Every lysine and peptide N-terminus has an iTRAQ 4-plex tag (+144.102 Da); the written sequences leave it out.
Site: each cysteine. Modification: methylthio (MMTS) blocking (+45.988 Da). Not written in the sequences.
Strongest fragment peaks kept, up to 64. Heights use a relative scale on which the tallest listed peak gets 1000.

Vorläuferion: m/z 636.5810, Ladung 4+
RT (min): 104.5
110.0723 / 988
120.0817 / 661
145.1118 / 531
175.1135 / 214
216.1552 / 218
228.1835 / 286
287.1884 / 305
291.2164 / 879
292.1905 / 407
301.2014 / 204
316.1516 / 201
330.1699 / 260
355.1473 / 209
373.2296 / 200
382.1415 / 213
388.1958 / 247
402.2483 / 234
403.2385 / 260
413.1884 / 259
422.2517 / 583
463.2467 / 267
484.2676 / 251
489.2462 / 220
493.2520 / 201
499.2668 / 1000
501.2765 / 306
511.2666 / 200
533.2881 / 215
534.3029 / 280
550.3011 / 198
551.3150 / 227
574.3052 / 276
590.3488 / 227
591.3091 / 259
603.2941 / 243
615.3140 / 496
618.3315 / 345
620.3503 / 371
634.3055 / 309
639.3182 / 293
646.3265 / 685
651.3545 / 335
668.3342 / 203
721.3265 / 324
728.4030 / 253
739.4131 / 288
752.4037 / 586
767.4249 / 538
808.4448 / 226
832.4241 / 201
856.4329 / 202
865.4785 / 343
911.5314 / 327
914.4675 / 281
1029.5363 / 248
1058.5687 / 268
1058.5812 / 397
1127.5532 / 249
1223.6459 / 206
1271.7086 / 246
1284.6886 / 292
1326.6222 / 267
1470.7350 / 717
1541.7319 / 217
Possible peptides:
* FAFEKFPEADAHLTTQMK | confident, 99%
Molecular formula: C109[13C]9H179N26[15N]3O31S; Calculated mass: 2542.3256 Da; Mass error: -12.0 ppm; Source protein: Carbamoyl phosphate synthase large chain (carB, A0A2W1K5Q4); Species: Acidithiobacillus ferrooxidans; Observed mass: 2542.295 Da; Order not shown by the fragments: F1-E4, K5-F6, P7-E8, A9-D10, A11-H12
What each peak is: 110.0723 -> imm(H), 120.0817 -> imm(F), 291.2164 -> y1, 422.2517 -> y2, 533.2881 -> y3-NH3, 550.3011 -> y3, 620.3503 -> int AFEK, 639.3182 -> b4, 651.3545 -> y4, 752.4037 -> y5, 865.4785 -> y6, 1058.5812 -> b6, 1284.6886 -> b8, 1470.7350 -> b10

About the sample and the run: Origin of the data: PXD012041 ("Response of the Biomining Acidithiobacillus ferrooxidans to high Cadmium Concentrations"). organism=Acidithiobacillus ferrooxidans ATCC 53993. Recorded for this sample: strain: ATCC 53993; material: cells; itraq mix: control (114), adapted to 100 mM CdSO4 (115), 60 min shock in 75 mM CdSO4 (116). Digestion protease: trypsin. Mass spectrometer used: TripleTOF 5600.